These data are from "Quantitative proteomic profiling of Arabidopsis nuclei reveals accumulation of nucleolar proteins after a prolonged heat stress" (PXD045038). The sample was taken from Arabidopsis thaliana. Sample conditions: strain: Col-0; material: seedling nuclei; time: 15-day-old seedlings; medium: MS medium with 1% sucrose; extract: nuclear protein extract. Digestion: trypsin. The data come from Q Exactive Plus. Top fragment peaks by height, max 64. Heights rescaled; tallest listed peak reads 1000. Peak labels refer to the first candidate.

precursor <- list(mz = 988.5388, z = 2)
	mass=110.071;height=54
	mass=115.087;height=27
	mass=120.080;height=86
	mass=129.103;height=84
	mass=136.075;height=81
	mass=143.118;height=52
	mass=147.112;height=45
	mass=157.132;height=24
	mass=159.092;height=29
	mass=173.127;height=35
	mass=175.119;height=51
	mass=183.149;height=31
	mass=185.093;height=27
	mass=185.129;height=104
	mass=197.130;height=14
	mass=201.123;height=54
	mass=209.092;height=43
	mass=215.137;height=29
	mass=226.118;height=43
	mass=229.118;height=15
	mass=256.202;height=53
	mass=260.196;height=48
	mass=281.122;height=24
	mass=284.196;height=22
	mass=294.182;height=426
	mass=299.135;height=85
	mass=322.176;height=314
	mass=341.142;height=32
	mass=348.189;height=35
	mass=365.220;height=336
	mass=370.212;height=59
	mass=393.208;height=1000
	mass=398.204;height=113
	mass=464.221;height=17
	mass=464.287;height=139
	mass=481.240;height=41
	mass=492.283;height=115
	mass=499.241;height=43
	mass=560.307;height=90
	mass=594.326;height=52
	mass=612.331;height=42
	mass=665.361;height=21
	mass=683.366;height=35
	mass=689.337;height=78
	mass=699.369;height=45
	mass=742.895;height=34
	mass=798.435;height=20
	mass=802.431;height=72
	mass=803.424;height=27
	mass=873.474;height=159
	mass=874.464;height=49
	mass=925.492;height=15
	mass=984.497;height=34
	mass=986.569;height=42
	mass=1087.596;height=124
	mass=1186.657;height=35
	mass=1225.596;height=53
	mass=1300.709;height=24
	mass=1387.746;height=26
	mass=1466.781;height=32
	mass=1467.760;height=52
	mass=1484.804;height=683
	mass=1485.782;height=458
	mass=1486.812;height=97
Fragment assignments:
b4	393.208
y14	1484.804
a3	294.182
a4	365.220
b3	322.176
y8	873.474
a5	464.287
y10	1087.596
b5	492.283
VPSN internal	398.204
IA internal	185.129
y5	560.307
PSN internal	299.135
y1-H2O	129.103
y6	689.337
y7	802.431
VT internal	201.123
y14-NH3	1467.760
y2	260.196
y1	147.112
b2	209.092
y9	986.569
PSNVTI internal	612.331
y11	1186.657
VT-CO internal	173.127
y14²⁺	742.895
y14-H2O	1466.781
TI internal	215.137
PS internal	185.093
y13	1387.746
IA-CO internal	157.132
y12	1300.709
PSN-H2O internal	281.122
IAV internal	284.196
DL internal	229.118
VP internal	197.130
Putative IDs:
1) (pyro)-QPIAVPSNVTIALEGQDLK (secure, 99%)
Elemental formula: C88H146N22O29
Monoisotopic mass: 1975.0626 Da
Matched intensity: 74%
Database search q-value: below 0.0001
Residues the ladder does not order: Q1-P2, G15-D17